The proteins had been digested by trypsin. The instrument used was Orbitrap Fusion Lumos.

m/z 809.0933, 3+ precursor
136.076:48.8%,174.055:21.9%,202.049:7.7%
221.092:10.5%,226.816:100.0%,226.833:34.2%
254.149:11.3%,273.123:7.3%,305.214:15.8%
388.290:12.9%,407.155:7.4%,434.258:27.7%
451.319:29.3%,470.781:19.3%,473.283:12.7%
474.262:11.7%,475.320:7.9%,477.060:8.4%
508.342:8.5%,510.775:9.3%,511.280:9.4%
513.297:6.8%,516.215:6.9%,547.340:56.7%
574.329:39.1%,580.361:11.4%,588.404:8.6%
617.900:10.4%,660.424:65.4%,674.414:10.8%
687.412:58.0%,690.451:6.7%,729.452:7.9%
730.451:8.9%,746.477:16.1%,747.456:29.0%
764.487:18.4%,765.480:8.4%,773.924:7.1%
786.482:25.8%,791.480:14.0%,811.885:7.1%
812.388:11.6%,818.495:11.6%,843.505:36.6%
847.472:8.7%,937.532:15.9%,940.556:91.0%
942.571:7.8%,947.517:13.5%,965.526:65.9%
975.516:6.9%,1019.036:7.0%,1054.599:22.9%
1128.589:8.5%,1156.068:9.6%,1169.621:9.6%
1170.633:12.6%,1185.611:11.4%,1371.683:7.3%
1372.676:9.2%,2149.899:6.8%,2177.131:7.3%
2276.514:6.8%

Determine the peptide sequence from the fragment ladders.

Taking the precursor at m/z 809.0933 with its charge of 3+, we get a neutral mass of 2424.258 Da.

y fragments, read from the C-terminus, starting with one water and one proton (19.018):
y? 473.283: +454.265 = an open gap
y? 574.329: +101.046 = T
y? 687.412: +113.083 = L/I
y? 786.482: +99.070 = V
y? 843.505: +57.023 = G
y? 940.556: +97.051 = P
y? 1054.599: +114.043 = N
y? 1169.621: +115.022 = D
What is left from the last y ion to MH+: 1255.64 = an open gap

b series, read from the N-terminus, beginning at a proton (1.007):
b1 434.258: +433.251 = E with the terminal +304.21
b2 547.340: +113.082 = L/I
b3 660.424: +113.084 = L/I
b4 747.456: +87.032 = S
b? 965.526: +218.070 = a mass that would fit A + M(+15.99), or M + S
b? 1128.589: +163.063 = Y
b? 1185.611: +57.022 = G
b? 1371.683: +186.072 = a mass that would fit W, or A + D, or E + G

The complement of y 1169.621 lies 71.04 from b 1185.611: A

Reading, N- to C-terminus: (+304.21)-ELLS{218.070}YGADNPGVLT{454.265} (unresolved stretches are given as masses). Mass does not tell L from I, so L stands for either.

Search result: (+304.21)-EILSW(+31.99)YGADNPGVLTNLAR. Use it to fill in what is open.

The gap of 218.070 is W(+31.99), calculated 218.069.
The gap of 454.265 is NLAR, calculated 454.265.
Total: 2424.261 Da calculated, 2424.258 Da from the precursor.

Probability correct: 90%
Fragment assignments:
- y9, 940.556
- b5, 965.526
- b3, 660.424
- y6, 687.412
- b2, 547.340
- immonium Y, 136.076
- y5, 574.329
- y8, 843.505
- b4, 747.456
- b1, 434.258
- y7, 786.482
- y10, 1054.599
- y9^2, 470.781
- a5, 937.532
- whole tag, 305.214
- b5-H2O, 947.517
- y4, 473.283
- y11 13C, 1170.633
- b7, 1185.611
- internal PGV, 254.149
- internal YG, 221.092
- y11, 1169.621
- b9 13C, 1372.676
- b6, 1128.589
- b4-H2O, 729.452
- internal YGAD, 407.155
- b9, 1371.683